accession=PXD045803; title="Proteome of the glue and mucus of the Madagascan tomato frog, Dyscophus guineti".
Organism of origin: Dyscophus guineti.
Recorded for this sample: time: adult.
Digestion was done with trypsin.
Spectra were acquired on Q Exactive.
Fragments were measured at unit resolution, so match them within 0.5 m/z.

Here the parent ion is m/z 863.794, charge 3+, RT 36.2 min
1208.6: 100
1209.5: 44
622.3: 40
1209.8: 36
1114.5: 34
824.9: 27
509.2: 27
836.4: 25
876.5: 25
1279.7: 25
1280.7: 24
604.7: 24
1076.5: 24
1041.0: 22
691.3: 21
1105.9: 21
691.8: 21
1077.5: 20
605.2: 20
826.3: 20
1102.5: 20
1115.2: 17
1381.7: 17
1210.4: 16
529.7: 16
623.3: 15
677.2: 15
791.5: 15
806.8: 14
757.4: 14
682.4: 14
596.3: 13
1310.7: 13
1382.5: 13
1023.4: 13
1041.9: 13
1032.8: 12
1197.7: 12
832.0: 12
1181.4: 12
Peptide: TYVKGDVITVSM(ox)APFQTILFQSK - 90%
Chemical formula: C119H189N27O35S
Calculated monoisotopic mass: 2588.3560 Da
From protein: PRIT domain-containing protein (A0AAU7BBB6)
Precursor neutral mass: 2588.360 Da
Order taken from the database: T1-I8, S11-M12, P14-Q16, T17-I18, Q21-K23
Annotation:
ion	m/z
y4	509.2
y5	622.3
y7	836.4
y10	1208.6
y11	1279.7
y13 2+	757.4
y14 2+	806.8
b8	876.5
b10	1076.5
b12	1310.7
b13	1381.7
b13 2+	691.3
b20 2+	1114.5
b13-H2O 2+	682.4
y5 isotope	623.3
b10 isotope	1077.5
y10 isotope	1209.5
y11 isotope	1280.7
b13 isotope	1382.5